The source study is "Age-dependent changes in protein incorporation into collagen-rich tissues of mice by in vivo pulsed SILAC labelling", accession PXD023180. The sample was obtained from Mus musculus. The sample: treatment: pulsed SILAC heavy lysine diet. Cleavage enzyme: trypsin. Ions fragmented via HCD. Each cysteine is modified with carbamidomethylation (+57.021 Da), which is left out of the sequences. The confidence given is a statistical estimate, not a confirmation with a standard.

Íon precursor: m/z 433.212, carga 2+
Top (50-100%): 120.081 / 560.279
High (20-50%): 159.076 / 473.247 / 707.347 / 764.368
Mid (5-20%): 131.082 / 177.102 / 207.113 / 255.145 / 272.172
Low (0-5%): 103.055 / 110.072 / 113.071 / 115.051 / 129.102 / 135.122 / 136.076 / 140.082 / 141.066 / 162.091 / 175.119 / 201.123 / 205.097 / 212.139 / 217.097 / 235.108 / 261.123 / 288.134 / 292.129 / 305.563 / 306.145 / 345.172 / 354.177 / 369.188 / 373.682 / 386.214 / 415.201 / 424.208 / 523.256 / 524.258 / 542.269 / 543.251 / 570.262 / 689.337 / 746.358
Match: TGFSSNPR
How sure: 0.99
Elemental formula: C36H56N12O13
Calculated monoisotopic mass: 864.4090 Da
Share of listed intensity explained: 93%
Cleavages seen: 7 of 7
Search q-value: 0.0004
Protein match: Cartilage intermediate layer protein 1 (Cilp, Q66K08)
Location: 784-791
Species: Mus musculus
Order taken from the database: none
Explained peaks:
y1 175.12
y2 272.17
y3 386.21
y4 473.25
y5 560.28
y6 707.35
y6^2 354.18
y7 764.37
b2 159.08
b3 306.15
y2-NH3 255.15
y3-NH3 369.19
y5-H2O 542.27
y5-NH3 543.25
y6-H2O 689.34
y6-H2O^2 345.17
y7-H2O 746.36
y7-H2O^2 373.68
b2-H2O 141.07
b3-H2O 288.13
a2 131.08
prec-H2O^2 424.21
internal GF-CO 177.10
internal GF 205.10
internal FS-CO 207.11
internal FS-H2O 217.10
internal FS 235.11
internal GFS 292.13
imm F 120.08